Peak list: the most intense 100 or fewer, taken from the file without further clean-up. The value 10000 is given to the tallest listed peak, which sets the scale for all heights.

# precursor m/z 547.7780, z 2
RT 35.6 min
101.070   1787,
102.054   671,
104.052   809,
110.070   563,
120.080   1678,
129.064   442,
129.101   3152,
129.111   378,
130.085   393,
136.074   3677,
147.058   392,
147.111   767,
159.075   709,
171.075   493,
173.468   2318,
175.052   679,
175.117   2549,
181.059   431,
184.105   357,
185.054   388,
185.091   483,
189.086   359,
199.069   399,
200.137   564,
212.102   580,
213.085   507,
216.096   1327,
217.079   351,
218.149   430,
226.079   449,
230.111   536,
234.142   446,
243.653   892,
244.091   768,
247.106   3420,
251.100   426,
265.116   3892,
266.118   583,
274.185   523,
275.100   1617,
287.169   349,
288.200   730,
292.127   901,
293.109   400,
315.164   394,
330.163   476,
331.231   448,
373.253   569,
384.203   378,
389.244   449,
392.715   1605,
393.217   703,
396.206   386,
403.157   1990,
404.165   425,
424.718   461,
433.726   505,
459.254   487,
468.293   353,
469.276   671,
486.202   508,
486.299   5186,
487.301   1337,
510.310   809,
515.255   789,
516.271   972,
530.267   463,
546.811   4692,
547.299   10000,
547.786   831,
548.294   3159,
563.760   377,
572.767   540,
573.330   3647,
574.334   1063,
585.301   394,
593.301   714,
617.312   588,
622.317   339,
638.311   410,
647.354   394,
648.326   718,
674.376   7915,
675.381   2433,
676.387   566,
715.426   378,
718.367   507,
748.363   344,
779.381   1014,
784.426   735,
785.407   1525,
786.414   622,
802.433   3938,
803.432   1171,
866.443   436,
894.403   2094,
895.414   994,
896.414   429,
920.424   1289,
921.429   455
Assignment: EYQTSPTLR (very strong)
Mods: none; Chemical formula: C47H75N13O17; Calculated mass: 1093.5404 Da; Bonds covered: 7 of 8; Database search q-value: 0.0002; Observed mass: 1093.541 Da
Marked peaks:
- 101.070: Imm-Q
- 102.054: a1+
- 129.111: Imm-R
- 136.074: Imm-Y
- 171.075: int TS-H2O
- 175.117: y1+
- 185.091: int SP
- 189.086: int TS
- 212.102: int QT-H2O
- 230.111: int QT
- 243.653: y4++
- 265.116: a2+
- 266.118: a2+ 13C
- 275.100: b2-H2O+
- 287.169: y5++
- 288.200: y2+
- 292.127: int YQ
- 293.109: b2+
- 389.244: y3+
- 392.715: y7-H2O++
- 393.217: y7-H2O++ 13C
- 403.157: b3-H2O+
- 468.293: y4-H2O+
- 469.276: y4-NH3+
- 486.299: y4+
- 487.301: y4+ 13C
- 573.330: y5+
- 574.334: y5+ 13C
- 674.376: y6+
- 675.381: y6+ 13C
- 676.387: y6+ 13C2
- 784.426: y7-H2O+
- 785.407: y7-NH3+
- 786.414: y7-NH3+ 13C
- 802.433: y7+
- 803.432: y7+ 13C
- 920.424: b8+
- 921.429: b8+ 13C

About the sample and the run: Species sampled: Labeo rohita. Sample details: material: intestine tissue; treatment: vehicle (PBS injection); time: 48 hours post infection. Proteins were cut into peptides with trypsin. Peptides were fragmented with HCD and the spectra were recorded on Orbitrap Fusion.